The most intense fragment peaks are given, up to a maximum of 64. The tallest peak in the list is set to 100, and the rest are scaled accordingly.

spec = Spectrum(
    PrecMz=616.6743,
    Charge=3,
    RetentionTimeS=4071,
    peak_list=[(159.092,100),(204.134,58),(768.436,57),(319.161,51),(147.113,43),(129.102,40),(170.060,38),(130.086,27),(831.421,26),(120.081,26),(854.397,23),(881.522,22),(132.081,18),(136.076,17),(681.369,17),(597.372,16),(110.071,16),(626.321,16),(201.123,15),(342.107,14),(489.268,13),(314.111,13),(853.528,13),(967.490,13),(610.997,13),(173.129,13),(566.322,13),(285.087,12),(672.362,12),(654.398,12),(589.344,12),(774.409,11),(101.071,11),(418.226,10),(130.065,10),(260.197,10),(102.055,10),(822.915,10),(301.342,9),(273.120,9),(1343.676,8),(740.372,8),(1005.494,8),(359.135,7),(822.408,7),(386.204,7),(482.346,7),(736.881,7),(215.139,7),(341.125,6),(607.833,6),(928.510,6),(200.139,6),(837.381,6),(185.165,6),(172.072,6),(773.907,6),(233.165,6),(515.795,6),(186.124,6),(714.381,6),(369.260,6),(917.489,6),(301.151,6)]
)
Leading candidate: RLVLDGNLLNNHGLGDK [confident, 98%]
PTMs: none | Calculated monoisotopic mass: 1847.0013 Da | Matched intensity: 38% | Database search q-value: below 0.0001 | From protein: Leucine-rich repeat transmembrane protein FLRT3 (Flrt3, Q8BGT1) | Protein positions: 203-219 | Stretches of unproven order: R1-V3, L9-N10, G13-L14, G15-D16
What each peak is: immonium H (110.07); y_1-H2O (129.10); y_1-NH3 (130.09); y_1 (147.11); b_4-NH3++ (233.17); y_3-H2O (301.15); y_3 (319.16); b_3 (369.26); b_4 (482.35); y_5 (489.27); b_5 (597.37); precursor-NH3+++ (611.00); y_6 (626.32); b_6 (654.40); y_7 (740.37); b_7 (768.44); y_8-NH3 (837.38); a_8 (853.53); b_8 (881.52); y_9 (967.49)

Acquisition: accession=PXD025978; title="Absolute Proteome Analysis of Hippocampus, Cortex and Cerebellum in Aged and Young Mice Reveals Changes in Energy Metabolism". The sample is from Mus musculus. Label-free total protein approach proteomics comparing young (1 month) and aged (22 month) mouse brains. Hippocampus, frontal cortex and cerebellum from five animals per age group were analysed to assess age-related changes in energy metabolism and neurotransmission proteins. Sample conditions: strain: C57BL/10J; extract: SDS lysate, MED FASP LysC and trypsin digest. The protease used was trypsin. Acquisition details: instrument Q Exactive HF, fragmentation HCD.